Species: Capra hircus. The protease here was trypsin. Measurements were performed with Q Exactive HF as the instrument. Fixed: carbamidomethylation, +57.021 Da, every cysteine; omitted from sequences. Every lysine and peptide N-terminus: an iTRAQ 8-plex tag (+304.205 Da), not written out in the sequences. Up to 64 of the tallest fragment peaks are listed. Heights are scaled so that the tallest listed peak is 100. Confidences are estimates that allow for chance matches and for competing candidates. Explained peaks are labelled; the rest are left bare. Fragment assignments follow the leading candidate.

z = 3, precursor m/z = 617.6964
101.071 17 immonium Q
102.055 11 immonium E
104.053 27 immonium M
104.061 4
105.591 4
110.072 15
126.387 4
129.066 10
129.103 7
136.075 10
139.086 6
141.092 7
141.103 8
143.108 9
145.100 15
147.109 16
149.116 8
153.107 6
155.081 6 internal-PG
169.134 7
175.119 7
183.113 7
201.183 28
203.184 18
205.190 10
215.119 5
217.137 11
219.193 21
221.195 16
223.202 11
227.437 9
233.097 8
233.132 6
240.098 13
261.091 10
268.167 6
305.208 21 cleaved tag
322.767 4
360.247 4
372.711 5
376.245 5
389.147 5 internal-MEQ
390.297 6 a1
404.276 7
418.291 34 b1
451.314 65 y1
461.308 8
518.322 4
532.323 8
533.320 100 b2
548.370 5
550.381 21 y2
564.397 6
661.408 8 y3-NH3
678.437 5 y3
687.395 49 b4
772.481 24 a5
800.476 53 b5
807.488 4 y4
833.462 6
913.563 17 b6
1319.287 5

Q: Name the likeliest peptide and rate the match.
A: LDPGLIMEQVK (99%)